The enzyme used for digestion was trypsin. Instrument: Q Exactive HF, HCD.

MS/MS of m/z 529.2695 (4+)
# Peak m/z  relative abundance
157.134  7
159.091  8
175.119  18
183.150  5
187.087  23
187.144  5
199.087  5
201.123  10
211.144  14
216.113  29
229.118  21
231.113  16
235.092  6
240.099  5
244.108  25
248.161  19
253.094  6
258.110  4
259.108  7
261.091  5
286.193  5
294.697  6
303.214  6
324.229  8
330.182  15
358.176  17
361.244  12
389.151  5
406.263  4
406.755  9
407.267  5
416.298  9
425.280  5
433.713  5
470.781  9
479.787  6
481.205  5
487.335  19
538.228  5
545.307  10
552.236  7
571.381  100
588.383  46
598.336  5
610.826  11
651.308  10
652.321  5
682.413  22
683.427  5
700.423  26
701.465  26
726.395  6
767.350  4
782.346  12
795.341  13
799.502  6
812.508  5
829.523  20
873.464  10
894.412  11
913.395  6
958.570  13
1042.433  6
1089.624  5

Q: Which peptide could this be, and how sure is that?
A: GWLDHDAVMMEQLTAIKR 0.99

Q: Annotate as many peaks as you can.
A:
588.383 → y5
216.113 → a2
701.465 → y6
244.108 → b2
229.118 → internal-LD
829.523 → y7
487.335 → y4
175.119 → y1
795.341 → b7
958.570 → y8
610.826 → y10²⁺
894.412 → b8
545.307 → y9²⁺
201.123 → internal-LD-CO
406.755 → y7-NH3²⁺
416.298 → y3
470.781 → y8-H2O²⁺
159.091 → imm(W)
253.094 → internal-DH
294.697 → y5²⁺
303.214 → y2
479.787 → y8²⁺
261.091 → internal-ME
240.099 → internal-EQ-H2O
389.151 → internal-MEQ
481.205 → internal-LDHD
812.508 → y7-NH3
258.110 → internal-EQ
767.350 → a7
406.263 → y7-H2O²⁺

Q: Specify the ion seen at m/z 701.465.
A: Peak at m/z 701.465, assigned y6: the last 6 residues (LTAIKR), charge 1+.